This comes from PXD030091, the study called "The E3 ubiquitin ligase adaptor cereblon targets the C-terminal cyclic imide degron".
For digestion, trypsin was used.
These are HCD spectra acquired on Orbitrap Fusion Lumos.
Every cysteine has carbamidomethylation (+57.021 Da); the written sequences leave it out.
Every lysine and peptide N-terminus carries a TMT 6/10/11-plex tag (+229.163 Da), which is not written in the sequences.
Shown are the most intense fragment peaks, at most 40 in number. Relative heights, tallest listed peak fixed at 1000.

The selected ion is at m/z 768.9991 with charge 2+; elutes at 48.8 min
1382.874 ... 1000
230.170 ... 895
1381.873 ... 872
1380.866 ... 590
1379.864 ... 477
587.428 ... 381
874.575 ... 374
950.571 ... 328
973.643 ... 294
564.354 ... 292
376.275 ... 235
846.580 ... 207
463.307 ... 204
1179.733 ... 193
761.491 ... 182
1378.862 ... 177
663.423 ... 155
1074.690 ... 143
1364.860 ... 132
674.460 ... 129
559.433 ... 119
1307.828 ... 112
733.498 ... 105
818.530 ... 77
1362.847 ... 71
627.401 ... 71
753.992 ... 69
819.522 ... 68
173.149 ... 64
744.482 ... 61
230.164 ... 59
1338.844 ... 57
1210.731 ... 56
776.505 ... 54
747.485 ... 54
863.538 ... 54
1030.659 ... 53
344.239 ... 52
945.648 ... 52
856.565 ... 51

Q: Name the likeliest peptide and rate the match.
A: KSSLVTSK
Probability: 99%

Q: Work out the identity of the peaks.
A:
| m/z | ion |
|---|---|
| 376.28 | y1 |
| 463.31 | y2 |
| 564.35 | y3 |
| 663.42 | y4 |
| 776.51 | y5 |
| 863.54 | y6 |
| 950.57 | y7 |
| 587.43 | b1 |
| 674.46 | b2 |
| 761.49 | b3 |
| 874.58 | b4 |
| 973.64 | b5 |
| 1074.69 | b6 |
| 856.57 | b4-18 |
| 559.43 | a1 |
| 733.50 | a3 |
| 846.58 | a4 |
| 945.65 | a5 |
| 230.17 | cleaved tag |

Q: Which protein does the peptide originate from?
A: Alpha-endosulfine (ENSA, O43768, Homo sapiens), residues 107 to 114 (other genes whose proteins hold it: 1).

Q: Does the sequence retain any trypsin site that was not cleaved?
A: 1: after K1.

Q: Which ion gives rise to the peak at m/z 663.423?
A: The m/z 663.423 peak is y4, meaning the last 4 residues (VTSK), charge 1+.